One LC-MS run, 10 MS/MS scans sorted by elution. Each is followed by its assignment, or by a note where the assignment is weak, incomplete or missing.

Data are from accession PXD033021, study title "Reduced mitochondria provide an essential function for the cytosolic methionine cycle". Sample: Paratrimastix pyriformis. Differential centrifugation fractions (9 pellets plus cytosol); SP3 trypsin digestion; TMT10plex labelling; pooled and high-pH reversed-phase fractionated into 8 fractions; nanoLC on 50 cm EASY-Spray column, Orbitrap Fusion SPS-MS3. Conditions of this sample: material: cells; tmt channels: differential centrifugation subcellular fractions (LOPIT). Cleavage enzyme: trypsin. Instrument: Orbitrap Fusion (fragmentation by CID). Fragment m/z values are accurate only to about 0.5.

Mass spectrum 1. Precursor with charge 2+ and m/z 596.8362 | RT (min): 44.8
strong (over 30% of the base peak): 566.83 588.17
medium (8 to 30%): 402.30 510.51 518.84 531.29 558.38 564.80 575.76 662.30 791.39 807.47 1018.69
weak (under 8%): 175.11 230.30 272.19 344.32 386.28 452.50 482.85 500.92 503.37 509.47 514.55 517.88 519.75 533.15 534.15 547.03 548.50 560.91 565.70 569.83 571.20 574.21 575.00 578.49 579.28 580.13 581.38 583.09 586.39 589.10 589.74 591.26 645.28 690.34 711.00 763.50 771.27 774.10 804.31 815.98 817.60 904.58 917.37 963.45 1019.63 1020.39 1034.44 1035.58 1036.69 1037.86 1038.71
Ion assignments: 402.30 y3+ +INR, 531.29 y4+ +E, 807.47 y6+ +FE, 386.28 b1+ +(+229.16)-R, 662.30 b3+ +FE, 791.39 b4+ +E, 1018.69 b6+ +IN, 588.17 parent-H2O++, 1019.63 b6+ M+1
Peptide: (+229.16)-RFEEINR, probability 0.65
Measured neutral mass: 1191.658 Da

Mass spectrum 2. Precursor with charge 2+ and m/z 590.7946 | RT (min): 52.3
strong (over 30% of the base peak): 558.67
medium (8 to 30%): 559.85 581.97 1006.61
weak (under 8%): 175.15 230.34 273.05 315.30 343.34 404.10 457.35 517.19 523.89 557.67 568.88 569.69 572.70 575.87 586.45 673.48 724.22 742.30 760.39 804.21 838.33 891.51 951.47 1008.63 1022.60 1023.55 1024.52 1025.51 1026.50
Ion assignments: 175.15 y1+ +R, 838.33 y7+, 343.34 b1+ +(+229.16)-L, 457.35 b2+ +N, 673.48 b4+ +ES, 760.39 b5+ +S, 891.51 b6+ +M, 1006.61 b7+ +D, 315.30 a1+, 581.97 parent-H2O++
Peptide: (+229.16)-LNESSMDR, probability 0.95
Measured neutral mass: 1179.575 Da | Order not fixed by the main ion series: E3-S4

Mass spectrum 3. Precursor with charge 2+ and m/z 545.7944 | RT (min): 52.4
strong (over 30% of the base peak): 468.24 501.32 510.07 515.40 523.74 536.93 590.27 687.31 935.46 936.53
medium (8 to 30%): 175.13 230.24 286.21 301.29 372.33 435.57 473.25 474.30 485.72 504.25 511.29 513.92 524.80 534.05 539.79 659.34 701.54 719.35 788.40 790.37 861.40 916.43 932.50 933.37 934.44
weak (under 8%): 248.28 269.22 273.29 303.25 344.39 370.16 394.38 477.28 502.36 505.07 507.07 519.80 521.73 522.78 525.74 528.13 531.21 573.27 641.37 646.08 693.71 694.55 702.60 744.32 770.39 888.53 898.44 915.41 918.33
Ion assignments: 175.13 y1+ +R, 303.25 y2+ +Q, 590.27 y4+ +WT, 719.35 y5+ +E, 790.37 y6+ +A, 301.29 b1+ +(+229.16)-A, 372.33 b2+ +A, 501.32 b3+ +E, 687.31 b4+ +W, 788.40 b5+ +T, 916.43 b6+ +Q, 286.21 y2-NH3+, 573.27 y4-NH3+, 770.39 b5-H2O+, 898.44 b6-H2O+, 273.29 a1+, 344.39 a2+, 473.25 a3+, 659.34 a4+, 888.53 a6+, 536.93 parent-H2O++, 502.36 b3+ M+1
Peptide: (+229.16)-AAEWTQR, probability 0.90
Measured neutral mass: 1089.574 Da | Order not fixed by the main ion series: none

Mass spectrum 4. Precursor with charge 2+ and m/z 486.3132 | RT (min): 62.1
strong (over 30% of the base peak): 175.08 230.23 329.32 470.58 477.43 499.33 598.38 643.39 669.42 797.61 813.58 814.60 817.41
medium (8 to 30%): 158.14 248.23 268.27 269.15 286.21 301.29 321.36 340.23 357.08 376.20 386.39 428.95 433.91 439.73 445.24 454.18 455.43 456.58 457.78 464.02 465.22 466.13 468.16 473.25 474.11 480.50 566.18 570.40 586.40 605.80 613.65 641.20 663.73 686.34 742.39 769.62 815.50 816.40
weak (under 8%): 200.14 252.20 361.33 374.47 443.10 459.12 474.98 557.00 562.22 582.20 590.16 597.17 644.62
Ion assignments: 175.08 y1+ +R, 473.25 y4+ +VAQ, 586.40 y5+ +L, 643.39 y6+ +G, 329.32 b1+ +(+229.16)-V, 386.39 b2+ +G, 499.33 b3+ +L, 598.38 b4+ +V, 669.42 b5+ +A, 797.61 b6+ +Q, 301.29 a1+, 570.40 a4+, 477.43 parent-H2O++
Peptide: (+229.16)-VGLVAQR, probability 0.95
Measured neutral mass: 970.612 Da | Order not fixed by the main ion series: none

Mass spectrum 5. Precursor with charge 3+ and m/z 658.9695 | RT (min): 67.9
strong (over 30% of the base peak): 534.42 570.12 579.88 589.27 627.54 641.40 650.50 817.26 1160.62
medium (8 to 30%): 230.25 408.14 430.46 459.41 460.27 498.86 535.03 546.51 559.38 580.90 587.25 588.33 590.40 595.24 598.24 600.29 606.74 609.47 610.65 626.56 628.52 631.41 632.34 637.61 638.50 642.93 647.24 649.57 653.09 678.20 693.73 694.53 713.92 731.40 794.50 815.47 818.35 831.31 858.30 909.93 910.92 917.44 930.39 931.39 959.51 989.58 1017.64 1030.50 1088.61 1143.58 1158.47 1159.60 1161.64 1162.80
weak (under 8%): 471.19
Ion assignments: 678.20 y5+, 815.47 y6+ +H, 930.39 y7+ +D, 1158.47 y9+ +PM, 579.88 y9++, 693.73 y11++ +PM, 460.27 b2+ +(+229.16)-TE, 589.27 b3+ +E, 817.26 b5+ +PM, 1160.62 b8+ +PMD, 649.57 b9++ +H, 713.92 b10++ +E, 653.09 parent-H2O+++, 590.40 b3+ M+1, 818.35 b5+ M+1, 931.39 y7+ M+1, 1161.64 b8+ M+1
Peptide: (+229.16)-TEEPMPMDHEC(+57.02)TLR, probability 0.95
Measured neutral mass: 1973.887 Da | Order not fixed by the main ion series: T1-E2, P4-M5, P6-M7, C11-R14

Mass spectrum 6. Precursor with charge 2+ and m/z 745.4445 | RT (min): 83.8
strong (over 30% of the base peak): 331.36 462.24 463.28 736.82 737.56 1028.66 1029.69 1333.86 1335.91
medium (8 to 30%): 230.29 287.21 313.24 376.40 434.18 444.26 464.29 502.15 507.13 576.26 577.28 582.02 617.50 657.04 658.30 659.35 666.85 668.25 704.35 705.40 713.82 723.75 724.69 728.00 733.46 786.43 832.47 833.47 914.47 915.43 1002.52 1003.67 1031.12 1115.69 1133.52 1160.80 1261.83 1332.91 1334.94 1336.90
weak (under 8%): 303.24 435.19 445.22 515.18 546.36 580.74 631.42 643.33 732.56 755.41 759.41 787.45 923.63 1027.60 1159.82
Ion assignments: no ion series assigned
Peptide: unidentified
Measured neutral mass: 1488.874 Da

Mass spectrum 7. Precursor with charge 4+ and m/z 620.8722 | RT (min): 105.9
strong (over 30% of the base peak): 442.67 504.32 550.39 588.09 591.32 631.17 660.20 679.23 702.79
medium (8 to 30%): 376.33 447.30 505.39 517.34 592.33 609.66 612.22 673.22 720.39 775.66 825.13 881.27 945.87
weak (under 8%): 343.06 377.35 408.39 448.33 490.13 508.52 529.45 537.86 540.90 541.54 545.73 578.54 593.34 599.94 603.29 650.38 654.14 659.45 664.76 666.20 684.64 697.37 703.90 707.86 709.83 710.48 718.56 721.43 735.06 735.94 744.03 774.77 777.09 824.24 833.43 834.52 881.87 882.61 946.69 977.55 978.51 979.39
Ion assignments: 376.33 y1+ +K(+229.16), 447.30 y2+ +A, 504.32 y3+ +G, 591.32 y4+ +S, 720.39 y5+ +E, 833.43 y6+ +L, 882.61 y12++, 517.34 b9+++, 550.39 b10+++ +V, 881.27 b11++ +L, 945.87 b12++ +E, 702.79 b15+++ +SGA, 660.20 b7++ or b13+++, 377.35 y1+ M+1, 448.33 y2+ M+1, 505.39 y3+ M+1, 592.33 y4+ M+1, 721.43 y5+ M+1
Peptide: (+229.16)-RYPAK(+229.16)PFVMVLESGAK(+229.16), probability 0.95
Measured neutral mass: 2479.460 Da | Order not fixed by the main ion series: R1-A4, K5-M9

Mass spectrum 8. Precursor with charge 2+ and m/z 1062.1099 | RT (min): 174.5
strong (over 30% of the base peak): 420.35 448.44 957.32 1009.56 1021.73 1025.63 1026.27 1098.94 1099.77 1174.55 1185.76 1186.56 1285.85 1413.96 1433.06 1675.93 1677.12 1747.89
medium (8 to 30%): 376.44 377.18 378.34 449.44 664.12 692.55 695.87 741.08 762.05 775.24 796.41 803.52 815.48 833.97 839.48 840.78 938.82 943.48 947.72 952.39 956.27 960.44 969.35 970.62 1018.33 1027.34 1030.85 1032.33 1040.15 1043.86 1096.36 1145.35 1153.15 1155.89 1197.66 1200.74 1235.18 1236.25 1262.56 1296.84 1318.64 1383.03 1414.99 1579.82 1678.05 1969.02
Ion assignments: 1098.94 y10+, 1185.76 y11+ +S, 1675.93 y15+, 377.18 b1+ +(+229.16)-F, 448.44 b2+ +A, 692.55 b4+ +PF, 839.48 b5+ +F, 938.82 b6+ +V, 1025.63 b7+ +S, 420.35 a2+, 449.44 b2+ M+1
Peptide: (+229.16)-FAPFFVSPLLTESAVLR, probability 0.80
Measured neutral mass: 2122.205 Da

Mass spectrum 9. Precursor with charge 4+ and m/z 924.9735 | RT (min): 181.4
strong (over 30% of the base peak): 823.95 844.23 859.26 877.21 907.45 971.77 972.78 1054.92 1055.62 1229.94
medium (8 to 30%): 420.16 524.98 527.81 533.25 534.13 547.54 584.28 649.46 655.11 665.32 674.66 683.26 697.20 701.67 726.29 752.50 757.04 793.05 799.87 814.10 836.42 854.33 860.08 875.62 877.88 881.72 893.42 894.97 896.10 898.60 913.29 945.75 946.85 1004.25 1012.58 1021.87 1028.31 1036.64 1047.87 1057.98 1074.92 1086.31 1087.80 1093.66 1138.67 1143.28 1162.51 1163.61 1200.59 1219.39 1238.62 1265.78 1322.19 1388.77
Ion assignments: no ion series assigned
Peptide: not identified
Measured neutral mass: 3695.865 Da

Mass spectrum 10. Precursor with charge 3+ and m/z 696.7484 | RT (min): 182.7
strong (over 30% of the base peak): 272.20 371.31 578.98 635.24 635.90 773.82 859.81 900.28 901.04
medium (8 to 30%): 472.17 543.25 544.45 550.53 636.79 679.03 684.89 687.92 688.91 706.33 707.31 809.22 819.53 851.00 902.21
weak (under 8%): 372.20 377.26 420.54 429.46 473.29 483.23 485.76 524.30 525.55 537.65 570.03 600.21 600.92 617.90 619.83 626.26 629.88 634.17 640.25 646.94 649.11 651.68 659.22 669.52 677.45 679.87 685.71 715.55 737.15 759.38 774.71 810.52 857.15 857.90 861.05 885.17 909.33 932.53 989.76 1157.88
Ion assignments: 272.20 y2+ +PR, 371.31 y3+ +V, 472.17 y4+ +T, 543.25 y5+ +A, 706.33 y6+ +Y, 819.53 y7+ +L, 932.53 y8+ +L, 989.76 y9+ +G, 550.53 b9++, 578.98 b10++ +G, 635.24 b11++ +L, 773.82 b13++ +LY, 809.22 b14++ +A, 859.81 b15++ +T, 900.28 b16-H2O++, 372.20 y3+ M+1, 707.31 y6+ M+1
Peptide: (+229.16)-LVASVSALEGLLYATVPR, probability 0.99
Measured neutral mass: 2087.223 Da | Order not fixed by the main ion series: L1-E9, P17-R18